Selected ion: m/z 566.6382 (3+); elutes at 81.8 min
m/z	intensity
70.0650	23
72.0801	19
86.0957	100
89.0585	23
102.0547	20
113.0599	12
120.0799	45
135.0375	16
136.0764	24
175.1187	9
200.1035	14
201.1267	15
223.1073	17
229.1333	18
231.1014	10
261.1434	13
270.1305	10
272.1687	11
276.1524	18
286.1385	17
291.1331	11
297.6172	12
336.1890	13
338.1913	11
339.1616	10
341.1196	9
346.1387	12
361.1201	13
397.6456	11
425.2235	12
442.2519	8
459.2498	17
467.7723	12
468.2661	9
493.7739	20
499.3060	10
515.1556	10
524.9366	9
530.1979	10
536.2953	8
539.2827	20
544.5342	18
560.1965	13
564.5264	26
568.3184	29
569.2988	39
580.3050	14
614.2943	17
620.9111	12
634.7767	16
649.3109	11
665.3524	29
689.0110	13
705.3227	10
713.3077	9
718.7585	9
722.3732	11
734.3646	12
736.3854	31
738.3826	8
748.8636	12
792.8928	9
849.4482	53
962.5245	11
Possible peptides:
* ELHLLENLAELFEK, probability 90%
Theoretical neutral mass: 1696.9036 Da
Mass error: -6.4 ppm
Intensity explained: 29%
Cleavages seen: 4 of 13
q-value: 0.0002
Protein: Uncharacterized protein (MEALZ_0583, G4SZZ0)
Residues the ladder does not order: E1-N7, E10-F12, E13-K14
Marked peaks: 86.0957 [Imm-L/I] | 102.0547 [a1] | 120.0799 [Imm-F] | 276.1524 [y2] | 425.2235 [b7^2] | 665.3524 [y5] | 736.3854 [y6] | 849.4482 [b7] | 962.5245 [b8]

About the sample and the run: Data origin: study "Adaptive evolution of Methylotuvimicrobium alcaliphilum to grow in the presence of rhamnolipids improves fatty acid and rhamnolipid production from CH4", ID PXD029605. The sample under study is from Methylotuvimicrobium alcaliphilum 20Z. The proteins underwent trypsin digestion. The mass spectrometer used for acquisition was 6550 iFunnel Q-TOF LC/MS.